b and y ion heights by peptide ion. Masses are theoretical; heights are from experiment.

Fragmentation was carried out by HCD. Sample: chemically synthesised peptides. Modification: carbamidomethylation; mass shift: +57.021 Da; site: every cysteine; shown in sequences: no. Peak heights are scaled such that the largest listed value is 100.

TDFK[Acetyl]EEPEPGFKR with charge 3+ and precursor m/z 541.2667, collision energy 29
(175.119,10) y1
(217.082,25) b2
(302.682,67) y5++
(303.214,2) y2
(364.150,2) b3
(415.730,31) y7++
(450.282,1) y3
(480.251,2) y8++
(507.304,12) y4
(534.256,9) b4
(544.772,18) y9++
(604.357,100) y5
(629.825,41) y10++
(663.298,8) b5
(703.359,36) y11++
(733.399,6) y6
(760.873,13) y12++
(792.341,14) b6
(830.452,37) y7
(959.495,9) y8
(1018.436,2) b8
(1088.537,14) y9

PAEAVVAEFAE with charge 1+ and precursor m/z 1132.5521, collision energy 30
(169.097,11) b2
(219.098,2) y2
(298.140,45) b3
(366.166,2) y3
(369.177,100) b4
(468.245,90) b5
(567.314,38) b6
(638.351,24) b7
(665.314,1) y6
(767.393,20) b8
(914.462,6) b9
(985.499,1) b10

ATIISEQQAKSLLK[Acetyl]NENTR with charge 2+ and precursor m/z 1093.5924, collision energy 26
(286.176,16) b3
(390.210,17) y3
(399.260,9) b4
(519.252,13) y4
(633.295,45) y5
(743.393,12) b7
(786.429,11) y13++
(803.401,62) y6
(871.452,9) b8
(894.466,47) y15++
(916.485,47) y7
(942.489,35) b9
(951.008,51) y16++
(1029.569,31) y8
(1116.601,100) y9
(1244.696,56) y10
(1315.733,59) y11
(1443.791,34) y12
(1571.850,15) y13

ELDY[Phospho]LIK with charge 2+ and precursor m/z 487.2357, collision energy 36
(147.113,100) y1
(243.134,5) b2
(260.197,62) y2
(373.281,26) y3
(422.714,3) y6++
(601.191,1) b4
(616.311,37) y4
(731.338,98) y5
(844.422,6) y6

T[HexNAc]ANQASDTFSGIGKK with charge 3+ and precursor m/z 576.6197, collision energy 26
(147.113,7) y1
(275.208,3) y2
(332.229,22) y3
(419.245,1) y8++
(445.313,1) y4
(502.335,6) y5
(520.275,1) y10++
(555.793,5) y11++
(589.367,13) y6
(619.822,12) y12++
(676.844,100) y13++
(712.362,14) y14++
(736.435,9) y7
(837.483,22) y8
(952.510,13) y9
(1039.542,47) y10
(1110.579,36) y11
(1238.638,9) y12
(1352.680,4) y13

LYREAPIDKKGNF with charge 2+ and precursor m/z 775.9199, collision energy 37
(365.698,7) b6++
(433.256,10) b3
(465.246,17) y4
(562.298,10) b4
(593.341,13) y5
(607.848,13) b10++
(633.336,27) b5
(636.359,13) b11++
(693.380,12) b12++
(730.388,7) b6
(843.472,21) b7
(958.499,100) b8
(1086.594,28) b9

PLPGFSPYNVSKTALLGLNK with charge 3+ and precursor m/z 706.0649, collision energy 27
(211.144,23) b2
(261.156,4) y2
(431.261,5) y4
(544.345,3) y5
(657.429,2) y6
(728.466,2) y7
(759.438,11) y14++
(802.954,10) y15++
(829.514,5) y8
(876.488,7) y16++
(904.999,14) y17++
(953.525,100) y18++
(957.609,2) y9
(1010.067,2) y19++
(1044.641,4) y10
(1257.753,1) y12
(1517.869,2) y14

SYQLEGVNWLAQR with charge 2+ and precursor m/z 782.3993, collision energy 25
(175.119,13) y1
(251.103,27) b2
(303.178,20) y2
(374.215,56) y3
(379.161,80) b3
(487.299,26) y4
(492.245,29) b4
(536.780,1) y9++
(621.288,18) b5
(657.352,21) y11++
(673.378,22) y5
(678.309,8) b6
(738.883,1) y12++
(777.378,10) b7
(787.421,65) y6
(886.489,15) y7
(891.421,2) b8
(943.511,100) y8
(1072.553,68) y9
(1077.500,5) b9
(1185.637,48) y10
(1190.584,3) b10
(1261.621,1) b11
(1313.696,8) y11

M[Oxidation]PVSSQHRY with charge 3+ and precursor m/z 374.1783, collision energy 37
(182.081,15) y1
(238.124,31) y3++
(338.182,60) y2
(345.670,14) y5++
(389.186,14) y6++
(475.241,100) y3
(603.300,14) y4
(690.332,38) y5
(777.364,66) y6
(876.432,19) y7

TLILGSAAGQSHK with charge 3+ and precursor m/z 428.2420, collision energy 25
(147.113,4) y1
(215.139,64) b2
(278.646,2) y5++
(284.172,3) y2
(314.164,5) y6++
(328.223,11) b3
(349.683,7) y7++
(371.204,5) y3
(393.199,13) y8++
(421.709,64) y9++
(441.307,1) b4
(478.251,94) y10++
(499.262,3) y4
(534.793,100) y11++
(556.284,29) y5
(591.336,7) y12++
(627.321,27) y6
(698.358,16) y7
(785.390,10) y8
(842.411,76) y9
(955.496,11) y10